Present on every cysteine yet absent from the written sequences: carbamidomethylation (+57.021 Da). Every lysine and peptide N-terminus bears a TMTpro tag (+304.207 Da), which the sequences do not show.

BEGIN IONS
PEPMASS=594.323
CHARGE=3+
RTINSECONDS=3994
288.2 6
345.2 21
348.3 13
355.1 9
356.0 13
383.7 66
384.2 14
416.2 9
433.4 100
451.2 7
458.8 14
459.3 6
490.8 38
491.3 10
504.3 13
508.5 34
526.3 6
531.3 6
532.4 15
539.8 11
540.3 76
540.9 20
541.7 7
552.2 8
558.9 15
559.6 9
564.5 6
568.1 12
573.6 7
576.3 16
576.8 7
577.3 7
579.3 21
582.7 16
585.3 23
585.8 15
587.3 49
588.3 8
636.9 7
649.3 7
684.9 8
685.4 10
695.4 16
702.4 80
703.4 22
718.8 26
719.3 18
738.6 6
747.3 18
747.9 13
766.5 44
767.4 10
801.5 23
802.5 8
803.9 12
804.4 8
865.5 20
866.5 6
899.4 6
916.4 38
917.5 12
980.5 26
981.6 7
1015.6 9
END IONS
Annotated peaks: y2 = 288.2, y3 = 345.2, b4 2+ = 383.7, y4 = 416.2, b5 2+ = 433.4, y9 2+ = 458.8, b6 2+ = 490.8, a2 = 504.3, y10 2+ = 508.5, b7-H2O 2+ = 531.3, b2 = 532.4, b7 2+ = 540.3, y6 = 587.3, y6 13C = 588.3, b3 = 695.4, y7 = 702.4, y7 13C = 703.4, b11 2+ = 718.8, b12 2+ = 747.3, b4 = 766.5, b4 13C = 767.4, y8 = 801.5, y8 13C = 802.5, b13 2+ = 803.9, b5 = 865.5, b5 13C = 866.5, y9-NH3 = 899.4, y9 = 916.4, y9 13C = 917.5, b6 = 980.5, b6 13C = 981.6, y10 = 1015.6
Best match: VQYAVDVDGNAGLR (prob. 99%)
Formula: C71[13C]7H126N20[15N]2O25
Calculated mass: 1779.9440 Da
Matched intensity: 70%
Bonds covered: 11 of 13
Residues the ladder does not order: V1-Q2, G9-N10

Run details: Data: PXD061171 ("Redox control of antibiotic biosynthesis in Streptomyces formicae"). This one is from Streptomyces formicae. Sample details: material: whole-cell biomass; medium: SFM agar; time: 5 days growth. Peptides were produced with trypsin as the protease. Fragmentation by CID; spectra measured on Orbitrap Eclipse. Expect fragment mass errors of up to 0.5 m/z.